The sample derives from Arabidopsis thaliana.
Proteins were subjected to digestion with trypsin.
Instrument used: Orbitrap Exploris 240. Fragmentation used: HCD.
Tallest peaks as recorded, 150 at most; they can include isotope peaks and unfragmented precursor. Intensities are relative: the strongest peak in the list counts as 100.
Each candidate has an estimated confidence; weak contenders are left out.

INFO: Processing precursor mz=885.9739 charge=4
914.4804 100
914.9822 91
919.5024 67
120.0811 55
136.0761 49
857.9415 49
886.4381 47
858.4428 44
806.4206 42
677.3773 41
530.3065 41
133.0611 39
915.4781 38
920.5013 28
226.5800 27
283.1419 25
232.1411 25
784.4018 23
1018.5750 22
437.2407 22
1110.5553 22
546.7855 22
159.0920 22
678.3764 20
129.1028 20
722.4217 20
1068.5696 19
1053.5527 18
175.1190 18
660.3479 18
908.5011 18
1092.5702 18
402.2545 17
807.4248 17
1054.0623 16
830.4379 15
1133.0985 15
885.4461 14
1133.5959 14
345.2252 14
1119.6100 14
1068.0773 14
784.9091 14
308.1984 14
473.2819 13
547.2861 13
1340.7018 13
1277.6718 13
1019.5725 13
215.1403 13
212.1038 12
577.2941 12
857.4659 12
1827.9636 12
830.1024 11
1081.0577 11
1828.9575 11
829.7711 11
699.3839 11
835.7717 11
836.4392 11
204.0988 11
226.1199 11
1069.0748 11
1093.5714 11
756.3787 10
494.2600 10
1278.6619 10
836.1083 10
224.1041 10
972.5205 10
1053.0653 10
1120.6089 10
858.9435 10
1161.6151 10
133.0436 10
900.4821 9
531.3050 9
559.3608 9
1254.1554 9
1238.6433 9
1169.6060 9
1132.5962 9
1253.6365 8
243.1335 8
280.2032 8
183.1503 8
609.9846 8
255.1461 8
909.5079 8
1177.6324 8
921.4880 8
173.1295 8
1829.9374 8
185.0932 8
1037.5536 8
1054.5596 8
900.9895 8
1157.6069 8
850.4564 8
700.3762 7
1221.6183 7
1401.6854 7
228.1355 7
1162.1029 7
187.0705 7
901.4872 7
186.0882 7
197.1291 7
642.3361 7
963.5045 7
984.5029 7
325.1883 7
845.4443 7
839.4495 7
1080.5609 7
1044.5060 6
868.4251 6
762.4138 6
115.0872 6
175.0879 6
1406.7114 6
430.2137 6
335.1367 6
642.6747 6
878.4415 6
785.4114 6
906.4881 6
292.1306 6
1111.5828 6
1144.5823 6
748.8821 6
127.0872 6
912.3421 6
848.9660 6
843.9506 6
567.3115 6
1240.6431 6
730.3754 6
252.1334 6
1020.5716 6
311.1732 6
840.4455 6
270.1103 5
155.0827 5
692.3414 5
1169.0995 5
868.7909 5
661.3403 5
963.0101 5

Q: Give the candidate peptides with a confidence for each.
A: ASDLDKEERPEILAFLPPIEGTTVLEFGAGIGR, very strong, 99%

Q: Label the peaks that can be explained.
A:
175.1190	y1
232.1411	y2
345.2252	y3
402.2545	y4
473.2819	y5
530.3065	y6
677.3773	y7
806.4206	y8
919.5024	y9
1018.5750	y10
1119.6100	y11
1277.6718	y13
1406.7114	y14
857.4659	y17++
1044.5060	b9
692.3414	b12++
748.8821	b13++
784.4018	b14++
857.9415	b15++
1827.9636	b16
914.4804	b16++
609.9846	b16+++
963.0101	b17++
642.3361	b17+++
1068.0773	b19++
1132.5962	b20++
660.3479	y7-NH3
848.9660	y17-NH3++
1253.6365	b23-NH3++
186.0882	int GAG
187.0705	int EG
215.1403	int EI-CO
228.1355	int GIG
243.1335	int EI
308.1984	int LPP
437.2407	int PPIE
494.2600	int PPIEG
120.0811	imm. F
531.3050	y6 13C
642.6747	b17+++ 13C
678.3764	y7 13C
784.9091	b14++ 13C
785.4114	b14++ 13C2
807.4248	y8 13C
858.4428	b15++ 13C
858.9435	b15++ 13C2
914.9822	b16++ 13C
915.4781	b16++ 13C2
920.5013	y9 13C
963.5045	b17++ 13C
1019.5725	y10 13C
1020.5716	y10 13C2
1068.5696	b19++ 13C
1069.0748	b19++ 13C2
1120.6089	y11 13C
1133.0985	b20++ 13C
1133.5959	b20++ 13C2
1828.9575	b16 13C